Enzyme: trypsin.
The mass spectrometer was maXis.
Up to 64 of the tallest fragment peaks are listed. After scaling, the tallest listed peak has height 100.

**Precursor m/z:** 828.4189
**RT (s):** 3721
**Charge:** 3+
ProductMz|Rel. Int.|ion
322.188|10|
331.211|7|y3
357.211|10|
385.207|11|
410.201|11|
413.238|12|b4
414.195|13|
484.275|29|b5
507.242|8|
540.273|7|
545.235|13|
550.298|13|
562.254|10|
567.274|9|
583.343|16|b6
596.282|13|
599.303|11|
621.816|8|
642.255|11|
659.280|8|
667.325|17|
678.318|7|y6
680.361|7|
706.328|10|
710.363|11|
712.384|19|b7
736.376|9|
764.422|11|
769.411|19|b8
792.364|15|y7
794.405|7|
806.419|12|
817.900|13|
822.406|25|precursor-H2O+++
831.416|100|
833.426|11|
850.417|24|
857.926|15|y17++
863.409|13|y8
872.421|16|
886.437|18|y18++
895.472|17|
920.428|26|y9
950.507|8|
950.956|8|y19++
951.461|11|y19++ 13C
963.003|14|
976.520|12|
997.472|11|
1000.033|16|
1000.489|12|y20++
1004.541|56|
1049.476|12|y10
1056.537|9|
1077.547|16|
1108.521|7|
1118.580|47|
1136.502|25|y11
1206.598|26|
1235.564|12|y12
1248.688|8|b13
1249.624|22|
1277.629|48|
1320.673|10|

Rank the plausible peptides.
{"DAILAVEGPSPVVVSEGANTMDVGR": "confident, 99%"}

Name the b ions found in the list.
b4, b5, b6, b7, b8 and b13.